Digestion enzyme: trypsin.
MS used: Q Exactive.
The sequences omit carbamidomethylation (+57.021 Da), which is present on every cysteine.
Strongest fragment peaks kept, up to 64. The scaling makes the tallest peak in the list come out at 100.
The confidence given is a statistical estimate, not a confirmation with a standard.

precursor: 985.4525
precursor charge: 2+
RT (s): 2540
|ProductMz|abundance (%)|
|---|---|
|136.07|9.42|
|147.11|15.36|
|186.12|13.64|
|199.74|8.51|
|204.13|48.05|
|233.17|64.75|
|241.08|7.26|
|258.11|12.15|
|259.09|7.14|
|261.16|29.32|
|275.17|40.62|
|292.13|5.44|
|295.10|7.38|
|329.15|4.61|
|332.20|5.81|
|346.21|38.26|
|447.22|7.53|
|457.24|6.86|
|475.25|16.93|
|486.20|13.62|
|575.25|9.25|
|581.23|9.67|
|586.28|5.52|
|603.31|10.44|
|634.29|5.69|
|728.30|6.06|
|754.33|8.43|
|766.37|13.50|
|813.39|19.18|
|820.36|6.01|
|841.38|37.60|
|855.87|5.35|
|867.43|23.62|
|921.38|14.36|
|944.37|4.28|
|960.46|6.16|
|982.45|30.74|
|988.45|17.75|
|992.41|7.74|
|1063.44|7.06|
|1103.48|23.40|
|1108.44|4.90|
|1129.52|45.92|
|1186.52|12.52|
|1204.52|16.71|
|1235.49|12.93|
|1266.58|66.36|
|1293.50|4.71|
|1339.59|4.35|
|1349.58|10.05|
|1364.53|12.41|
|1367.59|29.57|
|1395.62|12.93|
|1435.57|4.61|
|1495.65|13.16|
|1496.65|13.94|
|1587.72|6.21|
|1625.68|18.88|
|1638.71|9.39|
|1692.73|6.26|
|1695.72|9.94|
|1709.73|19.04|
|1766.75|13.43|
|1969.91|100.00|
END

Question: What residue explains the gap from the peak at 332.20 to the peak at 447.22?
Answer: Delta = 115.02; match: aspartate (D) (residue mass 115.03).

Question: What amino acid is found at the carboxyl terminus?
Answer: Lysine, i.e. K.

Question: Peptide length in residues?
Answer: The peptide is 17 residues long.

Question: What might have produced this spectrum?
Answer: FIADQEHFDTYQEAAGK
Posterior probability: 99%

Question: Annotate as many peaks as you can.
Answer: 147.11 = y1 | 204.13 = y2 | 275.17 = y3 | 346.21 = y4 | 475.25 = y5 | 603.31 = y6 | 766.37 = y7 | 867.43 = y8 | 982.45 = y9 | 1129.52 = y10 | 1266.58 = y11 | 1395.62 = y12 | 1638.71 = y14 | 1709.73 = y15 | 261.16 = b2 | 332.20 = b3 | 447.22 = b4 | 841.38 = b7 | 988.45 = b8 | 1103.48 = b9 | 1204.52 = b10 | 1367.59 = b11 | 1495.65 = b12 | 1695.72 = b14 | 1766.75 = b15 | 186.12 = y2-H2O | 457.24 = y5-H2O | 586.28 = y6-NH3 | 1692.73 = y15-NH3 | 1186.52 = b10-H2O | 1349.58 = b11-H2O | 233.17 = a2 | 813.39 = a7 | 960.46 = a8 | 1339.59 = a11 | 258.11 = int QE | 292.13 = int YQ | 329.15 = int QEA | 136.07 = immonium Y | 1496.65 = b12+i

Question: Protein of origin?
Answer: peptidylprolyl isomerase (FUT82_07790, A0A0B7GSI1, Treponema phagedenis), residues 207 to 223.